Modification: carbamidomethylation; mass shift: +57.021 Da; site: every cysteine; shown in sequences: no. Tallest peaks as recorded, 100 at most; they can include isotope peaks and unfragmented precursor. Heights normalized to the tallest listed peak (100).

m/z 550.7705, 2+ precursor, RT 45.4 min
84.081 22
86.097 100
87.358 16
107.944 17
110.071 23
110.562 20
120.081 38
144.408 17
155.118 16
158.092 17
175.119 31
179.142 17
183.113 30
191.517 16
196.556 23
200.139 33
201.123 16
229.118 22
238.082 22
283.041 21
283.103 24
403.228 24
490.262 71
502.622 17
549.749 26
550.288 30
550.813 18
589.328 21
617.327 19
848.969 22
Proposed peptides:
#1 [-17.0265]-QGGGQTVSLDR (prob. 99%)
Calculated monoisotopic mass: 1099.5258 Da | Mass error: +0.6 ppm | Intensity explained: 45% | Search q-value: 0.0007 | Neutral mass: 1099.526 Da | Stretches of unproven order: Q1-G4, Q5-T6, L9-D10
Explained peaks: 175.119 y1 | 403.228 y3 | 490.262 y4 | 589.328 y5 | 283.103 b4 | 158.092 y1-NH3 | 183.113 int TV-H2O | 201.123 int TV | 229.118 int LD | 86.097 immonium L/I

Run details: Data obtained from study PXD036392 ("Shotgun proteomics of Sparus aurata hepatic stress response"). Source organism: Sparus aurata. Label-free shotgun proteomics of gilthead seabream liver to characterise the hepatic stress response. Three separate trials (overcrowding, repeated net handling with air exposure, and hypoxia) each compared a control group with a challenged group in triplicate tanks, with two fish sampled per tank. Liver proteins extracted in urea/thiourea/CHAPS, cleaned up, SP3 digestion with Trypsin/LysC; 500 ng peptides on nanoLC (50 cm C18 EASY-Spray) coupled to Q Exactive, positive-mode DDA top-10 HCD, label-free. Experimental condition: material: liver; trial: overcrowding; time: 54 days. The enzyme used for digestion was trypsin. Data acquired on Q Exactive.